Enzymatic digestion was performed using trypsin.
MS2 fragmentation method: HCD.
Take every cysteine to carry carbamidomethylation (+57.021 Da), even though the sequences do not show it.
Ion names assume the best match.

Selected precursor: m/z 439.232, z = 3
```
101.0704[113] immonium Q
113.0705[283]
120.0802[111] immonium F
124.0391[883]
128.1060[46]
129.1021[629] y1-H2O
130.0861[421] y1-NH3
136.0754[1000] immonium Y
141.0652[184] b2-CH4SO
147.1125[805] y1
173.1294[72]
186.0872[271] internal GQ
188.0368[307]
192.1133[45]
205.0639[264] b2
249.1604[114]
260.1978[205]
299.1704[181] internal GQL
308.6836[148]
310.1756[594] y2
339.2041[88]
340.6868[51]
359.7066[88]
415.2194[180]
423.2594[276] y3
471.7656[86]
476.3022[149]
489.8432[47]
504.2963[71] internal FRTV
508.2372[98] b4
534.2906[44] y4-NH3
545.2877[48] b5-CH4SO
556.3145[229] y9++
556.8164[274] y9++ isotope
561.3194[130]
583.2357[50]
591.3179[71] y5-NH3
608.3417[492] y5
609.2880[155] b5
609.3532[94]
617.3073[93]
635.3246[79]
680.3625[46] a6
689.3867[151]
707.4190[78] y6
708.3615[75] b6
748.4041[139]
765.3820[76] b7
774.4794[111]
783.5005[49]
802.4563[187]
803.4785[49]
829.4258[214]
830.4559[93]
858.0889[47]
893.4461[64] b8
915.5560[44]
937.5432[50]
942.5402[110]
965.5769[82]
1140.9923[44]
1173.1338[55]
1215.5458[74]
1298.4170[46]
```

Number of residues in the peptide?
It contains 11 residues.

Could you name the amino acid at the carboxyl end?
Residue: lysine (K).

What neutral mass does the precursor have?
1314.674 Da, the result of (m/z minus 1.00728) times 3.

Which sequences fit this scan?
GM(+15.99)FRTVGQLYK [very strong]

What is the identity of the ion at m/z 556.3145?
The peak at m/z 556.3145 is y9++: the last 9 residues (FRTVGQLYK), charge 2+.

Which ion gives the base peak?
m/z 136.0754 is assigned as immonium Y, that is, the immonium ion of tyrosine.

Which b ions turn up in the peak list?
b2, b4, b5, b6, b7 and b8.

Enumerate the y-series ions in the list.
y1, y2, y3, y5, y6 and y9.